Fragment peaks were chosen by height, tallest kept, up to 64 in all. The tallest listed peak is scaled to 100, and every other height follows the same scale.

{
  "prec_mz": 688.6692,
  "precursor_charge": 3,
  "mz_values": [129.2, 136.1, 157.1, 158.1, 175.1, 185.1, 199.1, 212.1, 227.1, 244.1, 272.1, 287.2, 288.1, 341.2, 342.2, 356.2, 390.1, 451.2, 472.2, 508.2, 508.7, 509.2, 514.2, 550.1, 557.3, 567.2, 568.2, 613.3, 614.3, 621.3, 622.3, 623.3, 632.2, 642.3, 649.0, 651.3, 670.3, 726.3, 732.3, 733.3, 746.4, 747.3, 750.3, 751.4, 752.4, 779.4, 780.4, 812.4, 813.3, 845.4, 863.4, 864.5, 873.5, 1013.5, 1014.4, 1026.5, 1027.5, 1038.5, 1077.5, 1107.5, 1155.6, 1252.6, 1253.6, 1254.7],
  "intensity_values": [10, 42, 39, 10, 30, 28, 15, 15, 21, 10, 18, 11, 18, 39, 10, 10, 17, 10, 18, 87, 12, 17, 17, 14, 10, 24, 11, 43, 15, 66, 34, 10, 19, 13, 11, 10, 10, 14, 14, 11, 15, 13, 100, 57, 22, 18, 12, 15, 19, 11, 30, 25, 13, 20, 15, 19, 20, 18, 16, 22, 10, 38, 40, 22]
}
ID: AIADTPNEPEYIEIGFER (prob. 0.99)
Mods: none | Molecular formula: C92H138N22O32 | Error: +0.5 ppm | Share of listed intensity explained: 47% | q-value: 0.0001 | Source protein: Argininosuccinate synthase (argG, Q117P0) | Organism: Trichodesmium erythraeum | Precursor neutral mass: 2062.986 Da | Residues whose order the peaks leave open: A1-I2, A3-T5, P6-E8, F16-E17
Ions assigned: 136.1 -> Y immonium, 157.1 -> a2 or y1-H2O, 175.1 -> y1, 185.1 -> b2, 451.2 -> y3, 472.2 -> b5, 508.2 -> y4, 621.3 -> y5, 622.3 -> y5 isotope, 732.3 -> y6-H2O, 750.3 -> y6, 751.4 -> y6 isotope, 812.4 -> b8, 845.4 -> y7-H2O, 863.4 -> y7, 1026.5 -> y8, 1038.5 -> b10, 1155.6 -> y9, 1252.6 -> y10

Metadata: The sample comes from Trichodesmium erythraeum IMS101. Experimental condition: strain: IMS101. Proteins were subjected to digestion with trypsin. Mass spectrometer used: Orbitrap Fusion. The fragment scans are low resolution (about ±0.5 m/z).